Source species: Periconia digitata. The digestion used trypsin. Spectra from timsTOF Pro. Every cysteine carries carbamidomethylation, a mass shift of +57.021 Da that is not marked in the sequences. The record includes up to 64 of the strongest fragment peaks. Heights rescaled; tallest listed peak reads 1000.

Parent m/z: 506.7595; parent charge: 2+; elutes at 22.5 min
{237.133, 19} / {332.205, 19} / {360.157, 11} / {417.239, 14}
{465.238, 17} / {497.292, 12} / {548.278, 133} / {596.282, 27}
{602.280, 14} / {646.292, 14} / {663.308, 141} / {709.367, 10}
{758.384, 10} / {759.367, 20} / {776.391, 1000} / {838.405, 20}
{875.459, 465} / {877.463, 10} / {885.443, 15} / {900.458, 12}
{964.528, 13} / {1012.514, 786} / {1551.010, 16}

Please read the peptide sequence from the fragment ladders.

The precursor has m/z 506.7595 and charge 2+, which gives a neutral mass of 1011.504 Da.

y ladder (C-terminus first), start = water + proton (19.018):
y(n) 417.239: +398.221 = a gap that this step does not resolve
y(n) 548.278: +131.039 = M
y(n) 663.308: +115.030 = D
y(n) 776.391: +113.083 = L/I
y(n) 875.459: +99.068 = V
Gap between the last y ion and the whole peptide (MH+): 137.05 = H

Starting from a proton (1.007), the b series reads from the N-terminus:
b2 237.133: +236.126 = a gap that may be H + V (this step gives no order)
b4 465.238: +228.105 = a gap that may be D + L/I, or E + V, or M + P, or N + N (this step gives no order)
b5 596.282: +131.044 = M
b6 709.367: +113.085 = L/I
b7 838.405: +129.038 = E
Gap between the last b ion and the whole peptide (MH+, less water): 156.10 = R

Peptide: HVLDMLER | calculated mass: 1011.517 Da. The masses do not tell L from I, so that choice is not read from the ladders.

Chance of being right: 99%
Fragment assignments: y3 +LER 417.239, y4 +M 548.278, y5 +D 663.308, y6 +L 776.391, y7 +V 875.459, b2 +HV 237.133, b4 +LD 465.238, b5 +M 596.282, b6 +L 709.367, b7 +E 838.405, y6-H2O 758.384, y6-NH3 759.367, b3-H2O 332.205, precursor 1012.514, int LDM 360.157